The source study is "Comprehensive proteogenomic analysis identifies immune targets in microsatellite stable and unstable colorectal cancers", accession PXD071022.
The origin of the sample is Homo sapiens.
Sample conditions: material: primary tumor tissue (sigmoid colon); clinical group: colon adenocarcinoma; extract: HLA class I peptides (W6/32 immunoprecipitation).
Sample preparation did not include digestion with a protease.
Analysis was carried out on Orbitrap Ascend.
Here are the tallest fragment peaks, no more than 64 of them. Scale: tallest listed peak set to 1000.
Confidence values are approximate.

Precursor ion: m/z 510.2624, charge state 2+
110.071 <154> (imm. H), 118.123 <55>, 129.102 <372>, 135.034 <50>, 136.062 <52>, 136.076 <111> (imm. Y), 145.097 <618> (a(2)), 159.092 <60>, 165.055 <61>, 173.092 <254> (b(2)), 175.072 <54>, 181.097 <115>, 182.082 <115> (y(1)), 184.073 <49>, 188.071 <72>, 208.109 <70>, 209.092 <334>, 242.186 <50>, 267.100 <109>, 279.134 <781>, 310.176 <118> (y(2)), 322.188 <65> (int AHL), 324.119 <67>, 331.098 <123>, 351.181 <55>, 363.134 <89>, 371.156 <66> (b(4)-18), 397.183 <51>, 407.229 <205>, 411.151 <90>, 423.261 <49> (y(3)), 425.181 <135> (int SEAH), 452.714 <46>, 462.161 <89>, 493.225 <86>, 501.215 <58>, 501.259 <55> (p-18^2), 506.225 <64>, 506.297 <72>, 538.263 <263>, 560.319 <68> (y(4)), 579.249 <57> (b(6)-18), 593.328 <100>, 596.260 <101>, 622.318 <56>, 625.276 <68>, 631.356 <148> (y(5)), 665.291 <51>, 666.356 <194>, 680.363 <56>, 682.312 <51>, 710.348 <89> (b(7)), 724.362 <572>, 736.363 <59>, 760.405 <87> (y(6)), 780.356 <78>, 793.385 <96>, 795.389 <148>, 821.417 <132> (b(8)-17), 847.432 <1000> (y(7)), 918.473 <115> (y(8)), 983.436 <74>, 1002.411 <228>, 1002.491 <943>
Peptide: TASEAHLKY (prob. 99%)
Modified residues: none
Cleavages seen: 8 of 8
Protein match: FERM domain-containing protein 6 (FRMD6, Q96NE9)
Residues: 211-219
Taxon: Homo sapiens
Measured neutral mass: 1018.510 Da
Residues the ladder does not order: none